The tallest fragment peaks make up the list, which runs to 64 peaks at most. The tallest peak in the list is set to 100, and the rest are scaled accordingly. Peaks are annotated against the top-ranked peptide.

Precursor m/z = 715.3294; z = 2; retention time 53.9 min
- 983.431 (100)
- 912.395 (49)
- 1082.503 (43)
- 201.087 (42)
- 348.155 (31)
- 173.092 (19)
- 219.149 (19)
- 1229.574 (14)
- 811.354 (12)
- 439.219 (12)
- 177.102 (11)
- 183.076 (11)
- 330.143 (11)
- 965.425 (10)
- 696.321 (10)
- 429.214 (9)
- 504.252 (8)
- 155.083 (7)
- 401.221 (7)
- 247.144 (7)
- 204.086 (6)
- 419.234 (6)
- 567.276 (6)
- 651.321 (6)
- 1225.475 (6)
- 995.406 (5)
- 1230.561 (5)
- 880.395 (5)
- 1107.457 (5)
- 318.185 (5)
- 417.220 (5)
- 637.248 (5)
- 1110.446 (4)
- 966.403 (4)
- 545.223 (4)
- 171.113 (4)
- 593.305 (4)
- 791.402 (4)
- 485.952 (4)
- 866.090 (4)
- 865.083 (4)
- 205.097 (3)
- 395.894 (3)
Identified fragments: 439.219 is y3+; 567.276 is y4+; 696.321 is y5+; 811.354 is y6+; 912.395 is y7+; 983.431 is y8+; 1082.503 is y9+; 1229.574 is y10+; 201.087 is b2+; 348.155 is b3+; 965.425 is y8-H2O+; 966.403 is y8-NH3+; 183.076 is b2-H2O+; 330.143 is b3-H2O+; 429.214 is b4-H2O+; 173.092 is a2+; 171.113 is int(VA); 219.149 is int(FV-CO); 247.144 is int(FV)
Match: EAFVATDEQYEK - almost certain
Elemental formula: C63H92N14O24; Calculated monoisotopic mass: 1428.6409 Da; Precursor mass error: +2.3 ppm; Backbone bonds with an ion: 8 of 11; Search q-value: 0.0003

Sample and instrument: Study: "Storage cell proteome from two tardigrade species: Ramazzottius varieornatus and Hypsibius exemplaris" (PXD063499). Organisms in this study: Ramazzottius varieornatus and Hypsibius exemplaris. Conditions of this sample: material: storage cells; treatment: starved 48 h. For digestion, trypsin was used. The spectra come from Orbitrap Exploris 480, and fragmentation was by HCD.